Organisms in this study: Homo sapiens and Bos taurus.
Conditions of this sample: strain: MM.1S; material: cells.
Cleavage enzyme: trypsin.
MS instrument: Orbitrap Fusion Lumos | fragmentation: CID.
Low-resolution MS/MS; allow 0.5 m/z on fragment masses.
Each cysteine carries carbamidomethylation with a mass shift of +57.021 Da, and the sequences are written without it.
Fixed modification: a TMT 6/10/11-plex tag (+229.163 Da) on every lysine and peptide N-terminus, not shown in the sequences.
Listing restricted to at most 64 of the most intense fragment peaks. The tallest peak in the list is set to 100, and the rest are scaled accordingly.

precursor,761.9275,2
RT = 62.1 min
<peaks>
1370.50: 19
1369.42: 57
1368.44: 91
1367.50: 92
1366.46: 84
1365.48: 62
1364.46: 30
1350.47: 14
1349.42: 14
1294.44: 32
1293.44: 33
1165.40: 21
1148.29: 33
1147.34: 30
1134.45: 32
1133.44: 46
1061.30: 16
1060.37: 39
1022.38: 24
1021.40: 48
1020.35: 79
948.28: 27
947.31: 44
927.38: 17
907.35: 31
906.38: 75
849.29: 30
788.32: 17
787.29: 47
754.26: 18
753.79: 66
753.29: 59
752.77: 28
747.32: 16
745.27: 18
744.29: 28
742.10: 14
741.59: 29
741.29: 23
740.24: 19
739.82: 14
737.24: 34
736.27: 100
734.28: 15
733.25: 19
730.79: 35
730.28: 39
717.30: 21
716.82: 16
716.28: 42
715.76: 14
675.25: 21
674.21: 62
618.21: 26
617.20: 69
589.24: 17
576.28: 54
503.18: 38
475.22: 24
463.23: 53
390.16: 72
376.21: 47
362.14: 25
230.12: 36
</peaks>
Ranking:
#1 CLNGLCLSK	near certain
Mods: only the fixed ones | Monoisotopic mass: 1521.8413 Da | Error: -0.6 ppm | Backbone bonds with an ion: 8 of 8 | From protein: Suppressor of tumorigenicity 14 protein (ST14, Q9Y5Y6) | Residues: 574-582 | Species: Homo sapiens
Matched peaks:
<peaks>
1370.50: 19 "?"
1369.42: 57 "?"
1368.44: 91 "?"
1367.50: 92 "?"
1366.46: 84 "?"
1365.48: 62 "?"
1364.46: 30 "?"
1350.47: 14 "?"
1349.42: 14 "?"
1294.44: 32 "?"
1293.44: 33 "?"
1165.40: 21 "?"
1148.29: 33 "?"
1147.34: 30 "b8"
1134.45: 32 "y8 isotope"
1133.44: 46 "y8"
1061.30: 16 "b7 isotope"
1060.37: 39 "b7"
1022.38: 24 "?"
1021.40: 48 "y7 isotope"
1020.35: 79 "y7"
948.28: 27 "b6 isotope"
947.31: 44 "b6"
927.38: 17 "?"
907.35: 31 "y6 isotope"
906.38: 75 "y6"
849.29: 30 "y5"
788.32: 17 "b5 isotope"
787.29: 47 "b5"
754.26: 18 "?"
753.79: 66 "?"
753.29: 59 "?"
752.77: 28 "prec-H2O 2+"
747.32: 16 "?"
745.27: 18 "?"
744.29: 28 "?"
742.10: 14 "?"
741.59: 29 "?"
741.29: 23 "?"
740.24: 19 "?"
739.82: 14 "?"
737.24: 34 "y4 isotope"
736.27: 100 "y4"
734.28: 15 "?"
733.25: 19 "?"
730.79: 35 "?"
730.28: 39 "?"
717.30: 21 "?"
716.82: 16 "?"
716.28: 42 "?"
715.76: 14 "?"
675.25: 21 "b4 isotope"
674.21: 62 "b4"
618.21: 26 "b3 isotope"
617.20: 69 "b3"
589.24: 17 "a3"
576.28: 54 "y3"
503.18: 38 "b2"
475.22: 24 "a2"
463.23: 53 "y2"
390.16: 72 "b1"
376.21: 47 "y1"
362.14: 25 "a1"
230.12: 36 "?"
</peaks>